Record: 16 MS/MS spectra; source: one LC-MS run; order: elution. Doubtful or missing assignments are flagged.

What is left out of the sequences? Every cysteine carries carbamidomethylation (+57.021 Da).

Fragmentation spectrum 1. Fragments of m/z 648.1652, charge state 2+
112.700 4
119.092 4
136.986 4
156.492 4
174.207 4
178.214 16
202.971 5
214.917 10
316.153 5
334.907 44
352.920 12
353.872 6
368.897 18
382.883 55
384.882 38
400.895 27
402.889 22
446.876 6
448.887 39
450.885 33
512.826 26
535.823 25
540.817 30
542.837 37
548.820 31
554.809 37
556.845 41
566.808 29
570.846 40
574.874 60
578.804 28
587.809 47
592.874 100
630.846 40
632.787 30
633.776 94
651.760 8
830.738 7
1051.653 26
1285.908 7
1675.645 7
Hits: none found

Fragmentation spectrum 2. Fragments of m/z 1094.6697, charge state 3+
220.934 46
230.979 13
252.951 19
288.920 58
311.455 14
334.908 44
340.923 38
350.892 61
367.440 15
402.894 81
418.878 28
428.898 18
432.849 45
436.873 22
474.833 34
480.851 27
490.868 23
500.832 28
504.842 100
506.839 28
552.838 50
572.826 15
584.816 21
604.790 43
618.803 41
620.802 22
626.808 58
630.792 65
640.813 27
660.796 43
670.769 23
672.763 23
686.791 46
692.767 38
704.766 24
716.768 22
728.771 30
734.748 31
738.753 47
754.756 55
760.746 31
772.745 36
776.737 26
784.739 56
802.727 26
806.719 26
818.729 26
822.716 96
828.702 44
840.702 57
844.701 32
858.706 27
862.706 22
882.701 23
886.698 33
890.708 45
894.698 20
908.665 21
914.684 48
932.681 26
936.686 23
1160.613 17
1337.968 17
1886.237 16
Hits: no reliable match

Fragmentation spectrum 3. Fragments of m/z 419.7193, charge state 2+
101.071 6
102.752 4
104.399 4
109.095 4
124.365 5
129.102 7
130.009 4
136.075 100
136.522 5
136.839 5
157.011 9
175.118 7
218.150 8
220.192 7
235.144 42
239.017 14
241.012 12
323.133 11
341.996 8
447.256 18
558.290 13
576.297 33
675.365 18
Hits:
1. YVETQAK [0.90]
Calculated monoisotopic mass: 837.4232 Da
Backbone bonds with an ion: 4 of 6
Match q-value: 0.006
Order taken from the database: T4-Q5, A6-K7
Peak labels:
101.07 → Q immonium
129.10 → y1-H2O
136.08 → Y immonium
218.15 → y2
235.14 → a2
447.26 → y4
558.29 → y5-H2O
576.30 → y5
675.37 → y6

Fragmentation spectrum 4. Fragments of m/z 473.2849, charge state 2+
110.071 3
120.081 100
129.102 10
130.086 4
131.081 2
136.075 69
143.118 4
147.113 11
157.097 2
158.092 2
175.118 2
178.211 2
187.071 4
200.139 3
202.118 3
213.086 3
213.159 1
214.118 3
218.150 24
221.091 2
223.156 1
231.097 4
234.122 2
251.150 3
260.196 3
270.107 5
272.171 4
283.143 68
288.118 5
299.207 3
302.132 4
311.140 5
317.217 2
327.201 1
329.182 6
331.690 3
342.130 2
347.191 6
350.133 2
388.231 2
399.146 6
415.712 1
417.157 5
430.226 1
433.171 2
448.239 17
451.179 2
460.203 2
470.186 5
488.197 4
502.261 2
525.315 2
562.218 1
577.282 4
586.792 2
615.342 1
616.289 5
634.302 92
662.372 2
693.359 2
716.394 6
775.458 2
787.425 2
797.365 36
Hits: unknown

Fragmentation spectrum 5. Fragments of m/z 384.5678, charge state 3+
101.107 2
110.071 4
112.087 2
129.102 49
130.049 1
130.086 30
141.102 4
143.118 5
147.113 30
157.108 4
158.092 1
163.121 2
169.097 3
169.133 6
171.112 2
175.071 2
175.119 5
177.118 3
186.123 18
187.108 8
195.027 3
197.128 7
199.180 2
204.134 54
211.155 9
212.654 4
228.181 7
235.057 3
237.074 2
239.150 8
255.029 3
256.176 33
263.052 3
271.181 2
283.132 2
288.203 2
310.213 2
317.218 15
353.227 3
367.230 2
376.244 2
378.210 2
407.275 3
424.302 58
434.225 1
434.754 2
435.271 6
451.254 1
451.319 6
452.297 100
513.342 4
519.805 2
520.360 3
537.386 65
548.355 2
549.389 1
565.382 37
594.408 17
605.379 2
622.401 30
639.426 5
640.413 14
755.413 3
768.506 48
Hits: unidentified

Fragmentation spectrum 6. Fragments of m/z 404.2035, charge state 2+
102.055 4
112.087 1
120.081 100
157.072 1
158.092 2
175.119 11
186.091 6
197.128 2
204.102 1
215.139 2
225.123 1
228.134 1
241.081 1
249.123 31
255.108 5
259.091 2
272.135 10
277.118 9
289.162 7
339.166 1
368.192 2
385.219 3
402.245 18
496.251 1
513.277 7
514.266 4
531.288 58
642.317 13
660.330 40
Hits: unknown

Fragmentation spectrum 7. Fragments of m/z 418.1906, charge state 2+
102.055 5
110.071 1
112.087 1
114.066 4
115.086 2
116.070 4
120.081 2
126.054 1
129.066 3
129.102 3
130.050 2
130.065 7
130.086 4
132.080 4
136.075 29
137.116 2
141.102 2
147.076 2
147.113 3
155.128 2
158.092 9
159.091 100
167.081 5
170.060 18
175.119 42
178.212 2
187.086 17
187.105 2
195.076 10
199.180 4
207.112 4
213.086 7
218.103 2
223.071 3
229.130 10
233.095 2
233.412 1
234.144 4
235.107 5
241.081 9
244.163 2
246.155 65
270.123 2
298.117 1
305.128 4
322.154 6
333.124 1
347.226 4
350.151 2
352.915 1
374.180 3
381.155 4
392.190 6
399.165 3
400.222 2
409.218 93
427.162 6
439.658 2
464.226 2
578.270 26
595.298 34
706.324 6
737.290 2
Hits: unidentified

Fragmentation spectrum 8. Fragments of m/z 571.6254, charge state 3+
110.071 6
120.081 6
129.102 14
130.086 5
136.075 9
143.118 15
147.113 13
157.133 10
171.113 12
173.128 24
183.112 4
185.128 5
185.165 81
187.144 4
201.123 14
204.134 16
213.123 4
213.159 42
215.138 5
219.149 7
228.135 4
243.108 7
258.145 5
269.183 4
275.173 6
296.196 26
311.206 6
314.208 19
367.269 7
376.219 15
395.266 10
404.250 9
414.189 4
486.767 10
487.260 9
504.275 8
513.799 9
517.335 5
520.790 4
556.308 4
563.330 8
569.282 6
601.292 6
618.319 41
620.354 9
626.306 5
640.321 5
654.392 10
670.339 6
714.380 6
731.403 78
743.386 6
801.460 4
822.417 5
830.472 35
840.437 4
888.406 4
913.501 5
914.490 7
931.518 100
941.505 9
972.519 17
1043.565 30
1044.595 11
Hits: unassigned
Some peaks fit a peptide that may have been co-isolated: VAGNFHITVGK, charge 2, m/z 571.82; its peaks: y1 147.11, b2 171.11, y2 204.13, b3 228.14, y4 404.25, y5 517.34, b6 626.31, y6 654.39, y7 801.46, b8 840.44, y10 1043.57

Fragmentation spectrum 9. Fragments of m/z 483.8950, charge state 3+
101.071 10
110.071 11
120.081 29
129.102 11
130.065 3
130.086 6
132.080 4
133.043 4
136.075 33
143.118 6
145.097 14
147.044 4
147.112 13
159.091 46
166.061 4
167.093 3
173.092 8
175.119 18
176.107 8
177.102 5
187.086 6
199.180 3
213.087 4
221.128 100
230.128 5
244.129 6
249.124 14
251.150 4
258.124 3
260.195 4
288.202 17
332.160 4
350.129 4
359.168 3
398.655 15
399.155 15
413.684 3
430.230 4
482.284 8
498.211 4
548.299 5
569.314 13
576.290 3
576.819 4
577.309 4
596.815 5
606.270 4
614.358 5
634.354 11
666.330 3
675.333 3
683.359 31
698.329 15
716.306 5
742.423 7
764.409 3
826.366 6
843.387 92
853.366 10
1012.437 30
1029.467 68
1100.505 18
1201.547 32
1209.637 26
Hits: unassigned

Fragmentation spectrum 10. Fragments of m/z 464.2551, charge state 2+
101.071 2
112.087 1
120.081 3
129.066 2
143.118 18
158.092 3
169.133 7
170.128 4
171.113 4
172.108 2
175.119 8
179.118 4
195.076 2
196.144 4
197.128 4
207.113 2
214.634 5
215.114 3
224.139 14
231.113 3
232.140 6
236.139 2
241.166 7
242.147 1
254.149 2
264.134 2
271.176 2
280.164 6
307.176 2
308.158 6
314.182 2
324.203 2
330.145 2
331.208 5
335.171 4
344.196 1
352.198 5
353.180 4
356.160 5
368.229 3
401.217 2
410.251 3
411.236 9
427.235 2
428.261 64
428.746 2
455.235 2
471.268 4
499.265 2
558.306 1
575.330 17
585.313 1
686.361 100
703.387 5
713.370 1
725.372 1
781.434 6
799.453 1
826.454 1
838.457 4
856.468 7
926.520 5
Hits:
1. AGLTGGPAAGR [0.85]
2. something unlisted [0.15]
Calculated monoisotopic mass: 926.4934 Da
Backbone bonds with an ion: 7 of 10
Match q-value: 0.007
Order taken from the database: P7-A9
Peak labels:
101.07 → a2
112.09 → R-NH3 immonium
129.07 → b2
143.12 → internal GL-CO
158.09 → y1-NH3
171.11 → internal GL
175.12 → y1
215.11 → y2-NH3
224.14 → b3-H2O
232.14 → y2
236.14 → y5++
242.15 → b3
335.17 → y8-NH3++
471.27 → y5
585.31 → y7
686.36 → y8
781.43 → y9-H2O
799.45 → y9
838.46 → y10-H2O
856.47 → y10

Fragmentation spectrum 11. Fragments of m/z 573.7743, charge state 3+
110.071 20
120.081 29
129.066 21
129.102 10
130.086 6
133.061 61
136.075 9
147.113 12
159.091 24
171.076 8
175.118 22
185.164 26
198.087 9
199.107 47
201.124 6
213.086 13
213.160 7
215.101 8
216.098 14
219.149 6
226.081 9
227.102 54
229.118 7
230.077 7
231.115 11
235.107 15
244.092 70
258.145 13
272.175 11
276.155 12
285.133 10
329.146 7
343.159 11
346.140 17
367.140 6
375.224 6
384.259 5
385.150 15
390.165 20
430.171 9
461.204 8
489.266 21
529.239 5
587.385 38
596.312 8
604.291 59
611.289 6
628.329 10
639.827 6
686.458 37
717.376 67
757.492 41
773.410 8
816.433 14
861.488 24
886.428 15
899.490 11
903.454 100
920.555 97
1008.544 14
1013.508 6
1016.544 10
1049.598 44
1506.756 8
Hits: none found

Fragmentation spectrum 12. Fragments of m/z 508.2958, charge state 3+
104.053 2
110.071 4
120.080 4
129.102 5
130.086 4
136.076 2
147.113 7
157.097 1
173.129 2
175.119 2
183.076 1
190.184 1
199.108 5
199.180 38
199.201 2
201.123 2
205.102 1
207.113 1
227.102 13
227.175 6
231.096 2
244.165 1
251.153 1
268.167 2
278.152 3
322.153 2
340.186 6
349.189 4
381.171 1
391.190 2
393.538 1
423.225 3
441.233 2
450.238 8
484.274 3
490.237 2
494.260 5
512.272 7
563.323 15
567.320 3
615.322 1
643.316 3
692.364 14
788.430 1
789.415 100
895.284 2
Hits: no peptide assigned

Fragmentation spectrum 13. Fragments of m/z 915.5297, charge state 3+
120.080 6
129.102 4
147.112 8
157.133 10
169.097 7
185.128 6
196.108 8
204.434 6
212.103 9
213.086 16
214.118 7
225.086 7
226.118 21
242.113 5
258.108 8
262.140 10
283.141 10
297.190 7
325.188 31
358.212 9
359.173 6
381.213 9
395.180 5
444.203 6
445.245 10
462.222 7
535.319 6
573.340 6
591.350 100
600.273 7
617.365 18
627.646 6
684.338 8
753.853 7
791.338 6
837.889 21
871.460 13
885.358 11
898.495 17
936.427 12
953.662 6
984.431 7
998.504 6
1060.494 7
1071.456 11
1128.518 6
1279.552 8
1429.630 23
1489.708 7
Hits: unknown

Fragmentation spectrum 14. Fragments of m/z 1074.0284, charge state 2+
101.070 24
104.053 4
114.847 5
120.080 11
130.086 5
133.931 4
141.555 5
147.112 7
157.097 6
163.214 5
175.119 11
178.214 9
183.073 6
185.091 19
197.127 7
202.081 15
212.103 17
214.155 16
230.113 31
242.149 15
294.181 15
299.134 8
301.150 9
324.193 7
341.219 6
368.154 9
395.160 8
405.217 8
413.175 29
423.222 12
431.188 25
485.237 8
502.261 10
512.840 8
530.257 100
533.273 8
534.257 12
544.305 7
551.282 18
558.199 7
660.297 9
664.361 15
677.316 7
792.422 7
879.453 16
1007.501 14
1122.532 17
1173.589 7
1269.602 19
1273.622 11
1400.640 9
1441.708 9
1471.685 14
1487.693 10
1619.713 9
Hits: no reliable match

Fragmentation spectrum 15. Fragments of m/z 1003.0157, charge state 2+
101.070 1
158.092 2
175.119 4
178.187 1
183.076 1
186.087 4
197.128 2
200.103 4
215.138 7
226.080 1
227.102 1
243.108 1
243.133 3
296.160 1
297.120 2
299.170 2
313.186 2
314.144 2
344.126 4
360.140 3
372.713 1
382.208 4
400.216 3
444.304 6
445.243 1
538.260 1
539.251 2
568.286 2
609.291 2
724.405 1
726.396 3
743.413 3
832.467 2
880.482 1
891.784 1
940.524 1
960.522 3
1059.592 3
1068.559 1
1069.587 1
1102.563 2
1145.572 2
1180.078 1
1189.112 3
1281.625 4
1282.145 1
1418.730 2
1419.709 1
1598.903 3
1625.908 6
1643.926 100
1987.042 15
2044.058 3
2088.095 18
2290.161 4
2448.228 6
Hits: unassigned

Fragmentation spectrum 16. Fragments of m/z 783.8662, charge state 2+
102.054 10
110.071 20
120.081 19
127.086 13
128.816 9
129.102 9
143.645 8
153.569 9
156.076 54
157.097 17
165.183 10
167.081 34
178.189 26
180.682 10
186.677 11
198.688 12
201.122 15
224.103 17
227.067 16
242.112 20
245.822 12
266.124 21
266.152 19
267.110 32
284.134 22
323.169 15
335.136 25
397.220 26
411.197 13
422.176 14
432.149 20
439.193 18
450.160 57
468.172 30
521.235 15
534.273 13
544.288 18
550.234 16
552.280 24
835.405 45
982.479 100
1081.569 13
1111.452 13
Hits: unidentified

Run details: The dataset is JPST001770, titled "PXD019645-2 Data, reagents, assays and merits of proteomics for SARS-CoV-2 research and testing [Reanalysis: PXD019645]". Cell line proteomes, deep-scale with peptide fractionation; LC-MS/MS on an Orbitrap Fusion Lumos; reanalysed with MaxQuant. Protein digestion was performed with trypsin. The peptides were measured on Orbitrap Fusion Lumos.